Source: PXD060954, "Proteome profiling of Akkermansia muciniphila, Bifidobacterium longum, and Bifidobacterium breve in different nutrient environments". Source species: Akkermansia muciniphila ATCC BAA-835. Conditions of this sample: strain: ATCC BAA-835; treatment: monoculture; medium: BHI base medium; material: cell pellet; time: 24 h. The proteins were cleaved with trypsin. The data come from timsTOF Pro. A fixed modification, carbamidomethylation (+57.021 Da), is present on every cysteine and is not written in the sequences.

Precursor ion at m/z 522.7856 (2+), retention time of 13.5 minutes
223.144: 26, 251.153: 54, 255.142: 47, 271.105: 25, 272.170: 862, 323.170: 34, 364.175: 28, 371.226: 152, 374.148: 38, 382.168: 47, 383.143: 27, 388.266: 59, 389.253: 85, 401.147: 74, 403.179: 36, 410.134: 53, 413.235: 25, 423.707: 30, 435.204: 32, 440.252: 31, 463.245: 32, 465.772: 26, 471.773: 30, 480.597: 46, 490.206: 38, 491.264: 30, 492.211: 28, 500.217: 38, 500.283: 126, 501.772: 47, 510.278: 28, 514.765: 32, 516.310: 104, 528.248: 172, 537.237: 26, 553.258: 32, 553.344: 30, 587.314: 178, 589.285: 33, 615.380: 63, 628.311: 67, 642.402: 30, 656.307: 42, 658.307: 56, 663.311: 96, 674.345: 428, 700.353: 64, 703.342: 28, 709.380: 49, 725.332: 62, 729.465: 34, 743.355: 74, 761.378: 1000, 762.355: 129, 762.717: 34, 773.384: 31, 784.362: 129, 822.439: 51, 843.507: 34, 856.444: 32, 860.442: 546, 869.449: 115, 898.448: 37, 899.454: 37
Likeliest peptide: ALVSSSLDPR (prob. 99%)
Modified residues: none
Bonds covered: 6 of 9
Measured neutral mass: 1043.557 Da
Order taken from the database: A1-L2, L7-D8, P9-R10
Identified fragments: 255.142 -> y2-NH3 | 272.170 -> y2 | 371.226 -> b4 | 403.179 -> internal SSLD | 440.252 -> b5-H2O | 500.283 -> y4 | 587.314 -> y5 | 674.345 -> y6 | 743.355 -> y7-H2O | 761.378 -> y7 | 860.442 -> y8